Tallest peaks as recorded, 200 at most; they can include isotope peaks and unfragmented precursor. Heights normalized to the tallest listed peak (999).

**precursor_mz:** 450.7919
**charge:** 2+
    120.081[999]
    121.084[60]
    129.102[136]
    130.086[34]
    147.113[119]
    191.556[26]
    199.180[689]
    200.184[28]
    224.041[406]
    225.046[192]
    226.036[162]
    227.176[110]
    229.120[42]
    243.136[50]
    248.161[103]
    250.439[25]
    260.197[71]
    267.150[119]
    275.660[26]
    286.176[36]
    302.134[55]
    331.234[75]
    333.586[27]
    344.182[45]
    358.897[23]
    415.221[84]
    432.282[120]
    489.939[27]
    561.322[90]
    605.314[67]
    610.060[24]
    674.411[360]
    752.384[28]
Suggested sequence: LIIETALK
Conf.: 99%
Modified residues: none; Molecular formula: C42H77N9O12; Calculated mass: 899.5692 Da; Precursor mass error: +0.1 ppm; Share of listed intensity explained: 46%; Cleavages seen: 6 of 7; Species: Bacillus subtilis; Observed mass: 899.569 Da
Assignments:
y1-H2O	129.102
y1-NH3	130.086
y1	147.113
a2	199.180
a2 13C	200.184
b2	227.176
y2	260.197
int. TAL	286.176
int. ETA	302.134
y3	331.234
int. IET	344.182
int. IETA	415.221
y4	432.282
y5	561.322
y6	674.411

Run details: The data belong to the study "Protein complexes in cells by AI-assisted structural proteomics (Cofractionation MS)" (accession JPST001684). The sample comes from Bacillus subtilis subsp. subtilis str. 168. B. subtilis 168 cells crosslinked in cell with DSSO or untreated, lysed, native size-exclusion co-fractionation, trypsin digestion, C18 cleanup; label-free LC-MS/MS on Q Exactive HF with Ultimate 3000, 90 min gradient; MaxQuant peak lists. The sample: strain: 168. Digestion was done with trypsin.